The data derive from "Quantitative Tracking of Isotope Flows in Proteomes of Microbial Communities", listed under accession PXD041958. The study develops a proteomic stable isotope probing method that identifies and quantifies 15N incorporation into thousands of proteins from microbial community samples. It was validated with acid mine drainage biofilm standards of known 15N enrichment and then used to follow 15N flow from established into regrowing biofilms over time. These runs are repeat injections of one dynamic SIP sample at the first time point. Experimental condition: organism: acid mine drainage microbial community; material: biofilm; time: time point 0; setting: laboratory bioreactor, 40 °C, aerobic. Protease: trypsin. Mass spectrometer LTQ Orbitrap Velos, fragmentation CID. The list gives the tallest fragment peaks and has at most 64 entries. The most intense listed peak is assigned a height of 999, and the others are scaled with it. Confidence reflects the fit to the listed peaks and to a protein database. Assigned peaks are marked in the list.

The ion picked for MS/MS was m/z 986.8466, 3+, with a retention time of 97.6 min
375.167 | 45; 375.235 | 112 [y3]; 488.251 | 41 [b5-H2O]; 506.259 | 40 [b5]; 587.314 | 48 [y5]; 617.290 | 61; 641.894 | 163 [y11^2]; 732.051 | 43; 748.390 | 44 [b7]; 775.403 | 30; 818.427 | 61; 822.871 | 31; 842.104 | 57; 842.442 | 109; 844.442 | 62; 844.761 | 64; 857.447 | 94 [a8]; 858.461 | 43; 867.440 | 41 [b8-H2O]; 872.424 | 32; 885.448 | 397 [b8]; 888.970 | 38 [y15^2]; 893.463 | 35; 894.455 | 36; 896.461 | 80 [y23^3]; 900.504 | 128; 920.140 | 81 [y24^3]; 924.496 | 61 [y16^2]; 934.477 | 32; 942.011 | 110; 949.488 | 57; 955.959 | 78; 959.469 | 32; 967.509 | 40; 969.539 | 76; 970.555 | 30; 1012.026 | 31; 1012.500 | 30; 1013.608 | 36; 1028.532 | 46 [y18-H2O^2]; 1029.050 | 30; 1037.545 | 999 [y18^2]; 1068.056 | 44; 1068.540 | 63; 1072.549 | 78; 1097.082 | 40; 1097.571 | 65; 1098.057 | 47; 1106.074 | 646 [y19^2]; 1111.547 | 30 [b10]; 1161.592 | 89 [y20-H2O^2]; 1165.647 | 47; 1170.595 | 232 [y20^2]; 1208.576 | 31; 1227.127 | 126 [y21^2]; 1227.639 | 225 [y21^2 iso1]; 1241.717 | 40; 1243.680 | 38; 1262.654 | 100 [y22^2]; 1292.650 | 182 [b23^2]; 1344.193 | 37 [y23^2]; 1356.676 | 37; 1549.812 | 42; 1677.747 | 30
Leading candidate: LSAYALEHPEASYEDLVTLIRPDLSR (confidence 90%)
Chemical formula: C132H208N34O43; Calculated mass: 2957.5135 Da; Backbone bonds with an ion: 12 of 25; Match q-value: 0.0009; Residues the ladder does not order: L1-S2, P9-E10, S12-D15, L16-R21, P22-D23, L24-R26